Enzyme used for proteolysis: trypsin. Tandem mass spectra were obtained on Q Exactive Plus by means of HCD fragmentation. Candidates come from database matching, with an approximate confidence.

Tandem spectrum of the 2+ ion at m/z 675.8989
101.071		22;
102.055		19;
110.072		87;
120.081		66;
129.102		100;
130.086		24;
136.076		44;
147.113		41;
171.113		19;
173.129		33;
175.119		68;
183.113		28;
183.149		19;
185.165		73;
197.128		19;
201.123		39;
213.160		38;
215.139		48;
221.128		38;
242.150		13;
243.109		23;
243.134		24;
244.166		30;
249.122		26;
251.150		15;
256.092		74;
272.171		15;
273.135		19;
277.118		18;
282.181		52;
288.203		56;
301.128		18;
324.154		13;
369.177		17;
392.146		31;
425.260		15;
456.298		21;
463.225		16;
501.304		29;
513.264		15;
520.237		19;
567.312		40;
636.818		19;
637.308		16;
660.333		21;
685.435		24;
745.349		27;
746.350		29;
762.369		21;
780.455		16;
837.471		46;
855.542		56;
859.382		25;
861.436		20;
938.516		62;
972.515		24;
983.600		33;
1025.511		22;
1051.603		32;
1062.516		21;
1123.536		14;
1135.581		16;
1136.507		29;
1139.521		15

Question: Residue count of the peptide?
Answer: Residue count: 13.

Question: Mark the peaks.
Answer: y1+ +R at 175.119, y3+ +LH at 425.260, y7+ at 780.455, y8+ +G at 837.471, y9+ +T at 938.516, y10+ +L at 1051.603, b2+ +VT at 201.123, b2-H2O+ at 183.113, b3-H2O+ at 282.181, a2+ at 173.129, GAN internal at 243.109, immonium H at 110.072

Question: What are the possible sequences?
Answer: {"VTVLTGGANILHR": "secure, 99%"}

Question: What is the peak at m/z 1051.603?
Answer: You are looking at y10+ at m/z 1051.603, which corresponds to the last 10 residues (LTGGANILHR), charge 1+.